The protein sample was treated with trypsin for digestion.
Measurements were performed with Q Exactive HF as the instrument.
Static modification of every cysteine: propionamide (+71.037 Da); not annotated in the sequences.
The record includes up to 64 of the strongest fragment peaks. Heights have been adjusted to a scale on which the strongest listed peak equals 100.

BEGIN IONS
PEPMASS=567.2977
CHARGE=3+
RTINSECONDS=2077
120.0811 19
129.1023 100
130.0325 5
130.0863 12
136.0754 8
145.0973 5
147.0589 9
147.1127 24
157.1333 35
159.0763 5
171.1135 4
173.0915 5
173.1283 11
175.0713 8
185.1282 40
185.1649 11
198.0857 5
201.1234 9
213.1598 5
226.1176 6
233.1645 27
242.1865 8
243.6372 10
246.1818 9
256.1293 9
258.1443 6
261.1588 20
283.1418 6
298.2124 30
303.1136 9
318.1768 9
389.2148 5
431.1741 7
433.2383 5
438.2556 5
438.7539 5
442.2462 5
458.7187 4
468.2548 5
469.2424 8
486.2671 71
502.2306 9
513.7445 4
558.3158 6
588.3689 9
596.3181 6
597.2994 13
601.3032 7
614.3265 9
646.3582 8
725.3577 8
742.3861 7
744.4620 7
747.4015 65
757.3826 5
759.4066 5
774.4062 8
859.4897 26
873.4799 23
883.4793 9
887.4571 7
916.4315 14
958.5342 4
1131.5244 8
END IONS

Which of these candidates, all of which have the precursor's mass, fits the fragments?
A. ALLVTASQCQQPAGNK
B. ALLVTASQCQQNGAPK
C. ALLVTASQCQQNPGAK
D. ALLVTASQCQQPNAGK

A - ALLVTASQCQQPAGNK.

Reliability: confident
What each peak is:
y1-H2O	129.1023
y5	486.2671
b2	185.1282
a2	157.1333
b3	298.2124
y1	147.1127
y2	261.1588
y8	916.4315
y6-NH3	597.2994
y1-NH3	130.0863
y5^2	243.6372
y3	318.1768
y6	614.3265
y5-NH3	469.2424
y10	1131.5244
y7-NH3	725.3577
y7	742.3861
int QCQ	431.1741
int PAG	226.1176
y4	389.2148
y8^2	458.7187